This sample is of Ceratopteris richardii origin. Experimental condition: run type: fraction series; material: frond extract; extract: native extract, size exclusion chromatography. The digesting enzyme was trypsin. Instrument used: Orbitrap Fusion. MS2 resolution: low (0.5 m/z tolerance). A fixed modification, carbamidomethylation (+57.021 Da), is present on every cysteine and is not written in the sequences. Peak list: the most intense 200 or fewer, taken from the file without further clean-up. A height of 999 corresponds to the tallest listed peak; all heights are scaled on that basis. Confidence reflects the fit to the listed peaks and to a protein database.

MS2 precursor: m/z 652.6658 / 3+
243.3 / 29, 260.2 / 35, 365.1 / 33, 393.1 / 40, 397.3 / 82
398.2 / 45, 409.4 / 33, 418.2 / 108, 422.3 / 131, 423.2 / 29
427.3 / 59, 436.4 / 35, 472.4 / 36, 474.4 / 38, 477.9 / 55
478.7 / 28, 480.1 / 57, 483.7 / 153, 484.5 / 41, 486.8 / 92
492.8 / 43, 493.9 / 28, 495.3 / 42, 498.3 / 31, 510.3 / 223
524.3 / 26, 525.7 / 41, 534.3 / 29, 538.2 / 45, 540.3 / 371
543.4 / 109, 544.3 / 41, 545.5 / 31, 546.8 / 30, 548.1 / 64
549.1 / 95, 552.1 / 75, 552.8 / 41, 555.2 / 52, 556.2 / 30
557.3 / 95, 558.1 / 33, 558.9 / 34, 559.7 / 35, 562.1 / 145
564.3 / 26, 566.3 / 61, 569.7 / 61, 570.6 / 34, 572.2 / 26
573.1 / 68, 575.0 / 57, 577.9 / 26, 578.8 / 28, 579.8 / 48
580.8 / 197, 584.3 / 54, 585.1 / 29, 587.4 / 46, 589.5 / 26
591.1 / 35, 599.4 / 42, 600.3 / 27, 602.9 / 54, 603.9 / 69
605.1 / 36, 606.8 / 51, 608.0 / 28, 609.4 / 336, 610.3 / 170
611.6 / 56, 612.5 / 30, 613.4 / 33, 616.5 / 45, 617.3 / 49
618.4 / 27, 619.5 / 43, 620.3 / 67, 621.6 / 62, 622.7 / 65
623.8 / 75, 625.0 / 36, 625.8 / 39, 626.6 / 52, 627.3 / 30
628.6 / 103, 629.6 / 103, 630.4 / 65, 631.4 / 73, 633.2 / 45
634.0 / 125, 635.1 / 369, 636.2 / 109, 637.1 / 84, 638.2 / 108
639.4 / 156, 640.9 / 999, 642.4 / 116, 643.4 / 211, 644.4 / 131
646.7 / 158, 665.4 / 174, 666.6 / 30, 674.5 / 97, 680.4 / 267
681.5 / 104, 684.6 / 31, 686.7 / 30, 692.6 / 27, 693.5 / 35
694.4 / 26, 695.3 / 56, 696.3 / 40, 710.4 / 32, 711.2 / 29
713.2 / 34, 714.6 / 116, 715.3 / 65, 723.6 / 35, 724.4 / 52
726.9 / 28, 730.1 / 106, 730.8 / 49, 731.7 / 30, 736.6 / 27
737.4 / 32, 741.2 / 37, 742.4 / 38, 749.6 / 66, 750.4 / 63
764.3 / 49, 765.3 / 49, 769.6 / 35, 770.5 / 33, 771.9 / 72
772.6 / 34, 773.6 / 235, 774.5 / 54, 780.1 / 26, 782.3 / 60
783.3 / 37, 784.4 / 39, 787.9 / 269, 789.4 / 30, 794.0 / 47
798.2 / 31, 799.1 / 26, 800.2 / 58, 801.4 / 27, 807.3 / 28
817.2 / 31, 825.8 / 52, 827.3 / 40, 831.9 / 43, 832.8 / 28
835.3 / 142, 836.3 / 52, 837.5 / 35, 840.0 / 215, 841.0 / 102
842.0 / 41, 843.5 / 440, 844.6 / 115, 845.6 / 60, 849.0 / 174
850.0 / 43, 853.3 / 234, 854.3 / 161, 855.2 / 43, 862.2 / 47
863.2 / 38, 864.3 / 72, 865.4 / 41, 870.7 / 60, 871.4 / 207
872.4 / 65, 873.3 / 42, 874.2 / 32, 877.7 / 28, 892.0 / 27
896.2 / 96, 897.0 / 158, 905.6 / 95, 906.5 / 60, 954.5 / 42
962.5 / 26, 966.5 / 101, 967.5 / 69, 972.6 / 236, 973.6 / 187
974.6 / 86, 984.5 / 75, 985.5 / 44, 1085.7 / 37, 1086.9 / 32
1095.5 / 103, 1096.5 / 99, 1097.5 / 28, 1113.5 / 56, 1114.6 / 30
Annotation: 260.2: y2 +LK, 397.3: y3 +H, 510.3: y4 +L, 609.4: y5 +V, 680.4: y6 +A, 843.5: y7 +Y, 422.3: y7++, 972.6: y8 +E, 486.8: y8++, 543.4: y9++ +I, 730.1: y14++, 773.6: y15++ +S, 498.3: b5, 642.4: b7 +SG, 871.4: b10 +ASA, 984.5: b11 +I, 1113.5: b12 +E, 557.3: b12++, 674.5: b14++ +YA, 849.0: b17++ +VLH, 853.3: b10-H2O, 483.7: b11-H2O++, 1095.5: b12-H2O, 665.4: b14-H2O++, 840.0: b17-H2O++, 646.7: p-H2O+++, 610.3: y5 isotope, 681.5: y6 isotope, 844.6: y7 isotope, 854.3: b10-H2O isotope, 872.4: b10 isotope, 973.6: y8 isotope, 985.5: b11 isotope, 1114.6: b12 isotope
Candidates:
1. ESGHSSGASAIEYAVLHLK (prob. 0.99)
Formula: C85H134N24O29
Monoisotopic mass: 1954.9749 Da
Share of listed intensity explained: 32%
Bond coverage: 11 of 18
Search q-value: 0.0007
Source protein: Carbonic anhydrase (KP509_03G062800, A0A8T2V8A4)
Protein positions: 150-168
Neutral mass: 1954.976 Da
Order taken from the database: E1-H4, S6-G7, A8-A10, L18-K19